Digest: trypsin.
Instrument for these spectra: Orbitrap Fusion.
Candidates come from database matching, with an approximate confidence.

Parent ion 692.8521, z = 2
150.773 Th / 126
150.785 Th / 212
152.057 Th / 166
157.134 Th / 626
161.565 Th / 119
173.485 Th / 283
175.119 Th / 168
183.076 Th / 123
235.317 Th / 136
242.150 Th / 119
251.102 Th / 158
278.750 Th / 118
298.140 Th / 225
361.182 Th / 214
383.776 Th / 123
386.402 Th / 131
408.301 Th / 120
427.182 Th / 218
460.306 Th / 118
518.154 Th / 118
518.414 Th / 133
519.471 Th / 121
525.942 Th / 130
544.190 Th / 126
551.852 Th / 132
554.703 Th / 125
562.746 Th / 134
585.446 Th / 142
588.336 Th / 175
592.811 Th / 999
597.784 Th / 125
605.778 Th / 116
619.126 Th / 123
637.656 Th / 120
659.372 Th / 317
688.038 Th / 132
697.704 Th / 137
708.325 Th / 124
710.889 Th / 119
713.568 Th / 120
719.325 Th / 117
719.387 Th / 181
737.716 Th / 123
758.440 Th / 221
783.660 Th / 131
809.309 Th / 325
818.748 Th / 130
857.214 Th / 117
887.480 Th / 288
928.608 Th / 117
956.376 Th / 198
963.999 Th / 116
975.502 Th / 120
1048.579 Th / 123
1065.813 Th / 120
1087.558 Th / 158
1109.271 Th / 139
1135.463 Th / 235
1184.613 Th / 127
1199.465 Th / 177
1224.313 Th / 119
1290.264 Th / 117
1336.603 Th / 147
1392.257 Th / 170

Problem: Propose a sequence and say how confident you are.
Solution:
1) EAPAEEVALEQAK - confident, 99%

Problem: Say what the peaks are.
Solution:
b2-18 183.076
b3 298.140
internal PAEE 427.182
y5 588.336
y11^2 592.811
y6 659.372
b7-18 708.325
y7 758.440
y8 887.480
y10 1087.558
y11 1184.613
Apparently also in the isolation window: ALGADFDM[Oxidation]ADGER, 2+, precursor 692.30. Ions: y1 175.119, b3 242.150, y3 361.182, y7 809.309, y8 956.376, y11 1199.465